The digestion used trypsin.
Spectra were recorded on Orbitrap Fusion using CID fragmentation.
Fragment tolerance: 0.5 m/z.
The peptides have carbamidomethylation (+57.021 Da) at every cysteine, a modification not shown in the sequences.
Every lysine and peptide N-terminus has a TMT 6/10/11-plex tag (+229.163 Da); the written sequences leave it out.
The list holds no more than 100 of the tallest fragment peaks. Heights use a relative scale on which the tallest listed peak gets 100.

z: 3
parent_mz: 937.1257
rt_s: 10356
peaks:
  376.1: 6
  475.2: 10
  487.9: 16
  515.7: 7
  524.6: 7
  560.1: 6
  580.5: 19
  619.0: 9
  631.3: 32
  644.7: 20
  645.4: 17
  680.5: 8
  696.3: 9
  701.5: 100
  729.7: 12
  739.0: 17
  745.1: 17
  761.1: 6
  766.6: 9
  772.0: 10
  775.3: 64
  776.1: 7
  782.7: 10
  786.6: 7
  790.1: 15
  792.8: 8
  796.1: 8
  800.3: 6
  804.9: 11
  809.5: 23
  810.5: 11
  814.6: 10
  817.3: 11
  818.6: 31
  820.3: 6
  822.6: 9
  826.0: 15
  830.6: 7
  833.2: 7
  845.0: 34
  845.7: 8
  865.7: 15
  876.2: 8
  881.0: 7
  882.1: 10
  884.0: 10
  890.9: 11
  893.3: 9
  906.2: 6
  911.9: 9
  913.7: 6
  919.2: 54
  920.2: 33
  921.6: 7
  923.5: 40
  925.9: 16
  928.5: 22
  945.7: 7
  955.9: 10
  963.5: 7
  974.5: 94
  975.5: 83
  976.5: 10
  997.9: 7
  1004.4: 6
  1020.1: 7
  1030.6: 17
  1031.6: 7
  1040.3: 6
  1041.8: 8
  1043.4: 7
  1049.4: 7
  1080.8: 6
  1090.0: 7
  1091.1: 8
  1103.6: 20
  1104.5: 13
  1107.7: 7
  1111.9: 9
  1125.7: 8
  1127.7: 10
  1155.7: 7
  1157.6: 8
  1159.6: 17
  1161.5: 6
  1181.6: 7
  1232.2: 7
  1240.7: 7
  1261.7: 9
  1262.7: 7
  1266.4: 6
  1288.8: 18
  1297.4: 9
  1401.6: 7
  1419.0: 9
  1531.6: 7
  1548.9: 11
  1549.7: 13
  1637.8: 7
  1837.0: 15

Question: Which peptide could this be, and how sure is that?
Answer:
1. YYLM[Oxidation]DVEELFSAEPFVAQAGER, near certain, 99%

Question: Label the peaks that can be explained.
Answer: y9^2+ at 487.9, y5 at 560.1, b7^2+ at 580.5, y6 or y12^2+ at 631.3, b9^2+ at 701.5, b11-H2O^2+ at 809.5, b11^2+ at 818.6, y15^2+ at 826.0, b12-H2O^2+ at 845.0, y16^2+ at 890.9, y9 at 974.5, b6 at 1030.6, b16^2+ at 1090.0, y10 at 1103.6, y10 M+1 at 1104.5, b17^2+ at 1125.7, y20^2+ at 1127.7, y11-NH3 at 1157.6, b7 at 1159.6, y12 at 1261.7, y12 M+1 at 1262.7, b8 at 1288.8, b9 at 1401.6, b10 at 1548.9

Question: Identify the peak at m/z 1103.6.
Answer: Peak at m/z 1103.6, assigned y10: the last 10 residues (EPFVAQAGER), charge 1+.

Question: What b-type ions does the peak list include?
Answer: b6, b7, b8, b9, b10, b11, b16 and b17.